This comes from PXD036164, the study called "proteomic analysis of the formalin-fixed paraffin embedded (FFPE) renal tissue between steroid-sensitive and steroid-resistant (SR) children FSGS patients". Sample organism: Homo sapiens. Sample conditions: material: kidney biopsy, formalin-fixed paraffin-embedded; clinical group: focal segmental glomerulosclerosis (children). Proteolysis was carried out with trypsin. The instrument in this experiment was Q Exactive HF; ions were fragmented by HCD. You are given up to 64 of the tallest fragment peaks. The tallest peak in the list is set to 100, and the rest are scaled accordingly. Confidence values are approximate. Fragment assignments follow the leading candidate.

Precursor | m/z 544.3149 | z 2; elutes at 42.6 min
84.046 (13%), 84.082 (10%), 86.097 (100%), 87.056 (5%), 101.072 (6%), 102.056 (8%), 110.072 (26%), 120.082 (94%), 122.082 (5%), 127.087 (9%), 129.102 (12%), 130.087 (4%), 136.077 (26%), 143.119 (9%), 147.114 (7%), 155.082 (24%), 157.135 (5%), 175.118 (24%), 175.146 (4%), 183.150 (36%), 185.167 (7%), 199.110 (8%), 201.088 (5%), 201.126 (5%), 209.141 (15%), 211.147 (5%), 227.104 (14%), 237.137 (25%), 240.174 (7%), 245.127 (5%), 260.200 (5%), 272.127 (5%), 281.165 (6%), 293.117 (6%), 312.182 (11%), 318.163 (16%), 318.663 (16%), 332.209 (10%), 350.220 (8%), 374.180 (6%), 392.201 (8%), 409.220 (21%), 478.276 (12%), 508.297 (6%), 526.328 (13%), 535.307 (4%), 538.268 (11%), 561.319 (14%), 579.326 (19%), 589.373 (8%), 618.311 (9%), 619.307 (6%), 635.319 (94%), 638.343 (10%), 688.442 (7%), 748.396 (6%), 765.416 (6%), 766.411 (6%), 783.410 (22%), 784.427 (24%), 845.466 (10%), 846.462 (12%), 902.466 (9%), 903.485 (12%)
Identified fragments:
| m/z | ion |
|---|---|
| 86.097 | L/I immonium |
| 175.118 | y1 |
| 84.046 | Q-NH3 immonium |
| 102.056 | a1 |
| 589.373 | y5 |
| 688.442 | y6 |
| 101.072 | Q immonium |
| 272.127 | b3 |
| 201.088 | b2 |
| 535.307 | p-H2O²⁺ |
Sequence: [+27.9949]-TAAQVLLSTR
Match confidence: tentative
Runners-up: none close
Observed mass: 1086.615 Da